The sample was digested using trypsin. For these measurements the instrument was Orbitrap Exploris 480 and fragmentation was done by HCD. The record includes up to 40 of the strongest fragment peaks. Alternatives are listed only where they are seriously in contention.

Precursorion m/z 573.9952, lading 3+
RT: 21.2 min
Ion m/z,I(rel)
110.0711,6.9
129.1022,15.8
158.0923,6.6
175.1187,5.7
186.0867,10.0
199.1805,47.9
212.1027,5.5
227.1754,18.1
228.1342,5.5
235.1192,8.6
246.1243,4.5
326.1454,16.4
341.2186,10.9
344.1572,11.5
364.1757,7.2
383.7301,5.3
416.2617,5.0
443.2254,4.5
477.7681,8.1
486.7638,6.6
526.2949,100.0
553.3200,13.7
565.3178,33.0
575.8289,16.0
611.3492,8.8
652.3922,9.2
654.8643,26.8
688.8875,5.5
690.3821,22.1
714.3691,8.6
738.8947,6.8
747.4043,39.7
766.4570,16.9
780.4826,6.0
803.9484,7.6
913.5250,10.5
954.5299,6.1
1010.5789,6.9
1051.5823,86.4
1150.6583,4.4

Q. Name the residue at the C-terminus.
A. That is arginine (R).

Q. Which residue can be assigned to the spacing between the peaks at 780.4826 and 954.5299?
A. For a gap of 174.0473, the match is cysteine (C) with propionamide, with residue mass 174.0463.

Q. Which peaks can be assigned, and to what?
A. 175.1187 = y(1) +R; 416.2617 = y(4) +LGA; 553.3200 = y(5) +H; 652.3922 = y(6) +V; 780.4826 = y(7) +K; 954.5299 = y(8) +C(pam); 477.7681 = y(8) 2+; 1051.5823 = y(9) +P; 526.2949 = y(9) 2+; 1150.6583 = y(10) +V; 575.8289 = y(10) 2+; 611.3492 = y(11) 2+ +A; 654.8643 = y(12) 2+ +S; 690.3821 = y(13) 2+ +A; 747.4043 = y(14) 2+ +N; 803.9484 = y(15) 2+ +L; 227.1754 = b(2) +LL; 341.2186 = b(3) +N; 158.0923 = y(1)-NH3; 738.8947 = y(14)-NH3 2+; 199.1805 = a(2); 186.0867 = int. NA; 228.1342 = int. LN; 344.1572 = int. NASA; 110.0711 = Imm-H

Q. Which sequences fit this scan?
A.
1. LLNASAVPC(pam)KVHLGAR - 90%

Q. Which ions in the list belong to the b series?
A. b2 and b3.

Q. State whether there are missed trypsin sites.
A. Cleavage was missed after K10, for a total of 1.

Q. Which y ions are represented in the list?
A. y1, y4, y5, y6, y7, y8, y9, y10, y11, y12, y13, y14 and y15.

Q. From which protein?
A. Tubulin/FtsZ GTPase (Amuc_0152, B2ULV2), residues 51 to 66.